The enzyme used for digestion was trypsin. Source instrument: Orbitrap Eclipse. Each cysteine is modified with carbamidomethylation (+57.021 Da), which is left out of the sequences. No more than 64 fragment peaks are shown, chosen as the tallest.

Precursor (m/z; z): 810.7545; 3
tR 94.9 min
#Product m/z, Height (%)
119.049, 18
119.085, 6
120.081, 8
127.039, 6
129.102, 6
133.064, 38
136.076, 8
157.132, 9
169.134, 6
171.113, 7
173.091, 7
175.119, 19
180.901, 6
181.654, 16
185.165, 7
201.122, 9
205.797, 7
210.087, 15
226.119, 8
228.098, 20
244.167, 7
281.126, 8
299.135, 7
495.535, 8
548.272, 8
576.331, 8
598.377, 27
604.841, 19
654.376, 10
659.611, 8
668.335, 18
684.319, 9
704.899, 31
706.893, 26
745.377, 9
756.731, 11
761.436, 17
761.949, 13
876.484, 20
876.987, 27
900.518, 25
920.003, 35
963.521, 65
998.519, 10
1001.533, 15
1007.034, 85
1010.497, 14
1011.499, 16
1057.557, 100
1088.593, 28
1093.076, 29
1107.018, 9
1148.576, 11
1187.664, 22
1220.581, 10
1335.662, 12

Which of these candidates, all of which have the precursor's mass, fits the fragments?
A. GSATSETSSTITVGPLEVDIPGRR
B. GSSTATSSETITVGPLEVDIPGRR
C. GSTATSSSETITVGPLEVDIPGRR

C (GSTATSSSETITVGPLEVDIPGRR). b and y ion matches: 8 for A, 10 for B and 13 for C.

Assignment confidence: 99%
Fragment matches: int TA (173.091), y1+ (175.119), int TV (201.122), b3-H2O+ (228.098), b4-H2O+ (299.135), y10++ (576.331), y5+ (598.377), y11++ (604.841), y12++ (654.376), y13++ (704.899), y14++ (761.436), y16++ (876.484), y16++ M+1 (876.987), y17++ (920.003), y18++ (963.521), y19-NH3++ (998.519), y19++ (1007.034), y20++ (1057.557), y21++ (1093.076)